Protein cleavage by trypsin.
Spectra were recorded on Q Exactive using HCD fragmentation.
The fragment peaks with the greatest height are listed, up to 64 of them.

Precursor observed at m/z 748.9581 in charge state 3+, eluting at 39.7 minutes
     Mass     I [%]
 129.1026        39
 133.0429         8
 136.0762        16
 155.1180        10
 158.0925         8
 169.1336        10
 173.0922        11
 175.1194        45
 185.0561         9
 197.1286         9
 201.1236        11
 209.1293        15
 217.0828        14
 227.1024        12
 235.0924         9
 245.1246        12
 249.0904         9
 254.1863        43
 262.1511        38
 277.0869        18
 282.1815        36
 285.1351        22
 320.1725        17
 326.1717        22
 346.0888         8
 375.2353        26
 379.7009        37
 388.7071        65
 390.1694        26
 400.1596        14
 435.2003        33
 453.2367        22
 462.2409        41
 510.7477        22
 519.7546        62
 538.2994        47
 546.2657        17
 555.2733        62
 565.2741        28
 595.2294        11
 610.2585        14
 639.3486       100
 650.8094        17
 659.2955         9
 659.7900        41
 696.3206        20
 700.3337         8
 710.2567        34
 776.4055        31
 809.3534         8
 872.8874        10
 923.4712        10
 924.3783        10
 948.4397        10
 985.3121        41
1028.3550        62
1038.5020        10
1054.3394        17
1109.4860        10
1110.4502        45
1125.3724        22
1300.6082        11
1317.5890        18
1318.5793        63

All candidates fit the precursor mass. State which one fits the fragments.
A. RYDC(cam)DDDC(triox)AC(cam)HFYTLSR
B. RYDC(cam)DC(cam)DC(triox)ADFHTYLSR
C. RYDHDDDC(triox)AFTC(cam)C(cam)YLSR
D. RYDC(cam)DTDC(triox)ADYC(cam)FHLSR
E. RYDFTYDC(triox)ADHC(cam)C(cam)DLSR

Selected: B, RYDC(cam)DC(cam)DC(triox)ADFHTYLSR.

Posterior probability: 0.90
Matched peaks: imm. C(cam) = 133.04, imm. Y = 136.08, y1-17 = 158.09, y1 = 175.12, int LS = 201.12, y2-17 = 245.12, y2 = 262.15, int FH = 285.14, b2 = 320.17, y3 = 375.24, y6-18(2+) = 379.70, y6(2+) = 388.71, int DFH = 400.16, b3 = 435.20, y7-18(2+) = 453.24, y7(2+) = 462.24, y8-18(2+) = 510.75, y8(2+) = 519.75, y4 = 538.30, y9-18(2+) = 546.27, y9(2+) = 555.27, b4 = 595.23, y5 = 639.35, b5 = 710.26, y6 = 776.41, y7 = 923.47, b7 = 985.31, y8 = 1038.50